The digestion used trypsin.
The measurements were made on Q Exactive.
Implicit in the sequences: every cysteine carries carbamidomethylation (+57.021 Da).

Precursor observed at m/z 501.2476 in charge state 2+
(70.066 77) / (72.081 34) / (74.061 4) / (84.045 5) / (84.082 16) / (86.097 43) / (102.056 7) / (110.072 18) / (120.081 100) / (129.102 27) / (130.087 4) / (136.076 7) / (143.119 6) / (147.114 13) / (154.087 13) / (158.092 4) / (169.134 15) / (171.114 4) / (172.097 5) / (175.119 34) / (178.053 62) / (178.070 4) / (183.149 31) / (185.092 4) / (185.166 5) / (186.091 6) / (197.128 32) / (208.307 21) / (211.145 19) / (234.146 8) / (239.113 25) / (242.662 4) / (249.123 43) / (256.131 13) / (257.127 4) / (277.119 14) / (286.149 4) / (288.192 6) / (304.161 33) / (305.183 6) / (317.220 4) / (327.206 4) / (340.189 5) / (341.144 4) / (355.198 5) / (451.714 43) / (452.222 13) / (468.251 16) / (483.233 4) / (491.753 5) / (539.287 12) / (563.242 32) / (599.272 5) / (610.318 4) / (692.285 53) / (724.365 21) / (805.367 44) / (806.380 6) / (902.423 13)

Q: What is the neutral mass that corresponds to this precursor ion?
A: From (m/z − 1.00728) × 2 we get 1000.481 Da.

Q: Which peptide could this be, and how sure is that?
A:
1) VPLEGSDER	0.99

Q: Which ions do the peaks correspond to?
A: [(175.12, "y1"), (304.16, "y2"), (563.24, "y5"), (692.29, "y6"), (805.37, "y7"), (902.42, "y8"), (451.71, "y8^2+"), (197.13, "b2"), (158.09, "y1-NH3"), (286.15, "y2-H2O"), (169.13, "a2"), (183.15, "internal PL-CO"), (211.15, "internal PL"), (70.07, "immonium P"), (72.08, "immonium V"), (84.05, "immonium E-H2O"), (86.10, "immonium L/I"), (102.06, "immonium E")]

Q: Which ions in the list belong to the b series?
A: b2.

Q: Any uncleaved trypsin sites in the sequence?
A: There are none.

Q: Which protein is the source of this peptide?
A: Ribosomal RNA small subunit methyltransferase B (RAM_14055, A0A9R0NV98), residues 282 to 290.